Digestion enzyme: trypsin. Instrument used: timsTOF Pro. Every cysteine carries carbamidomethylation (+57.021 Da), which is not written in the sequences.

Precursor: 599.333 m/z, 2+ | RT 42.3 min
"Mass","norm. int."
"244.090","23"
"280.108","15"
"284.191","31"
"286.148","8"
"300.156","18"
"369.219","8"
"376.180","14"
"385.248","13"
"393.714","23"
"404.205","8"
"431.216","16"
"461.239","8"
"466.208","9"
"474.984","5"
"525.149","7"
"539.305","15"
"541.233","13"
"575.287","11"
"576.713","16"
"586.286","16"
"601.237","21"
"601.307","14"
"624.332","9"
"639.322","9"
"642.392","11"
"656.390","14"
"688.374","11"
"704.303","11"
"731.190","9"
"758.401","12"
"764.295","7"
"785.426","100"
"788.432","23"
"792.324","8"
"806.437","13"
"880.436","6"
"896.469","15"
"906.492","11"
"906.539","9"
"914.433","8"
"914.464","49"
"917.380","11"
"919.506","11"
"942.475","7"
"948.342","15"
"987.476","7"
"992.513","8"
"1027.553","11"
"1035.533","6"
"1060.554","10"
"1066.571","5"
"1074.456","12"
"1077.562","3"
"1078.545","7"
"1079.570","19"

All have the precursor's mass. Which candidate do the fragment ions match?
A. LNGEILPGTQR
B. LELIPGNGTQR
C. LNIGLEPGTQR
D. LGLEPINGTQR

LGLEPINGTQR (D). Ion matches (b and y): 1 for A, 2 for B, 1 for C and 7 for D.

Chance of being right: 0.99
Fragment matches: y7 (785.426); y8 (914.464); b3 (284.191); internal-GLE (300.156); y8-H2O (896.469); y5 (575.287); y9 (1027.553); y6 (688.374); y2-NH3 (286.148); y4 (461.239); y10-H2O (1066.571)